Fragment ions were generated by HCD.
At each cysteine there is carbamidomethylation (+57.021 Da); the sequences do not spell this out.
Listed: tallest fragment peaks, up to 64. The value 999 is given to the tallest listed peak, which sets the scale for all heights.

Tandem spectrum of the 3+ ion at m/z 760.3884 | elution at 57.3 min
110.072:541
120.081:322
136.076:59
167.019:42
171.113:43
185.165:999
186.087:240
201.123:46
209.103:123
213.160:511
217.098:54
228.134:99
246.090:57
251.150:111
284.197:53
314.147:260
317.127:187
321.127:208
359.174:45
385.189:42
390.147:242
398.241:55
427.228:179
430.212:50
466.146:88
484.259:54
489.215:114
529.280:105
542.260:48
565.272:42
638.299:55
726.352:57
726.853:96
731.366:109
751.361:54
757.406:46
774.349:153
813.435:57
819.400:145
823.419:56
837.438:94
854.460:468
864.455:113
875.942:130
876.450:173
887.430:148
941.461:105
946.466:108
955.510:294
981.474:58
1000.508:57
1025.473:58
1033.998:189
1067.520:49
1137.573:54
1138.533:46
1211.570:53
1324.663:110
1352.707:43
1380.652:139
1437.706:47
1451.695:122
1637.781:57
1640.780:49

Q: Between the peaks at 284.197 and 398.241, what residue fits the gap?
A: Taking the difference yields 114.044, in agreement with asparagine (N), residue mass 114.043.

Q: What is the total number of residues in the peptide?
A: Length: 22 residues.

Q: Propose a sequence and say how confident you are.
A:
1. LVANMLSVAGADHIITMDLHAS | almost certain

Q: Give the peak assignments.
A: 110.072 immonium H, 171.113 int. VA, 185.165 a(2), 186.087 int. AN, 201.123 int. LS, 209.103 int. HA, 213.160 b(2), 228.134 int. VAG, 246.090 int. NM, 251.150 int. HI, 284.197 b(3), 314.147 y(3), 317.127 int. ANM, 359.174 int. NML, 398.241 b(4), 427.228 y(4), 430.212 int. ANML, 529.280 b(5), 542.260 y(5), 726.352 y(14)++, 726.853 y(14)++ 13C, 774.349 y(7), 819.400 y(16)++, 875.942 y(17)++, 876.450 y(17)++ 13C, 887.430 y(8), 941.461 y(18)++, 1000.508 y(9), 1033.998 y(20)++, 1137.573 y(10), 1380.652 y(13), 1451.695 y(14), 1637.781 y(16)

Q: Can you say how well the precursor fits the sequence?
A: The theoretical value, m/z 760.3889, yields a relative error of -0.7 ppm.

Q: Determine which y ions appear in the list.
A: y3, y4, y5, y7, y8, y9, y10, y13, y14, y16, y17, y18 and y20.

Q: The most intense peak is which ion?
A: The annotation at m/z 185.165 is a(2), which stands for the first 2 residues (LV), charge 1+, minus CO.

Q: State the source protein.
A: Ribose-phosphate pyrophosphokinase 1 (PRPS1, P60891), residues 111 to 132; it is shared, with other genes numbering 1.